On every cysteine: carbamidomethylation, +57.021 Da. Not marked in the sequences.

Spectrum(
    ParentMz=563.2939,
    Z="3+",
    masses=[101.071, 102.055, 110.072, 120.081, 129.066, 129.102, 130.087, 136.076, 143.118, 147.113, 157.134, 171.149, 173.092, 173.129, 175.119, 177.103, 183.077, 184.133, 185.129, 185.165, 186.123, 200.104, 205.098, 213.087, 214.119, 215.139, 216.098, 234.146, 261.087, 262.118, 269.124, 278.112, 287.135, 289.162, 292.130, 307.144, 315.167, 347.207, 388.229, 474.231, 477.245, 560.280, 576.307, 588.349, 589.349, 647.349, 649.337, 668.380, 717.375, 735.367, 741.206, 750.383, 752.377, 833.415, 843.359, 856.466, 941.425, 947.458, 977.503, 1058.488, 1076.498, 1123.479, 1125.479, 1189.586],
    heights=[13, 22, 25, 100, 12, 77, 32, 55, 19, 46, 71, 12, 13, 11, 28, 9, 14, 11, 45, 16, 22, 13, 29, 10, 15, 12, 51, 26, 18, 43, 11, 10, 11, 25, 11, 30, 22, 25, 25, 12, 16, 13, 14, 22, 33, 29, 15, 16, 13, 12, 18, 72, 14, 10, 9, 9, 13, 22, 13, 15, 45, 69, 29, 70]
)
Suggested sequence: IATNVLENGHEYISK 98%
Molecular formula: C74H118N20O25; Precursor error: +1.3 ppm; Species: Trypanosoma brucei
Assignments:
m/z 102.055: immonium E
m/z 110.072: immonium H
m/z 129.102: y(1)-H2O
m/z 130.087: y(1)-NH3
m/z 136.076: immonium Y
m/z 147.113: y(1)
m/z 157.134: a(2)
m/z 185.129: b(2)
m/z 234.146: y(2)
m/z 269.124: int. ATN-H2O
m/z 287.135: int. ATN
m/z 315.167: int. TNV
m/z 474.231: y(8) 2+
m/z 752.377: y(13) 2+
m/z 833.415: y(7)
m/z 947.458: y(8)
m/z 1058.488: y(9)-H2O
m/z 1076.498: y(9)
m/z 1189.586: y(10)

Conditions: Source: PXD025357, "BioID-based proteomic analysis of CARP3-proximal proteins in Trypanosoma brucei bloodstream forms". The sample derives from Trypanosoma brucei. Sample details: material: cells; time: bloodstream form. Protease: trypsin. Instrument = Q Exactive. Processing: isotope clusters collapsed and converted to charge 1; other peaks left as measured.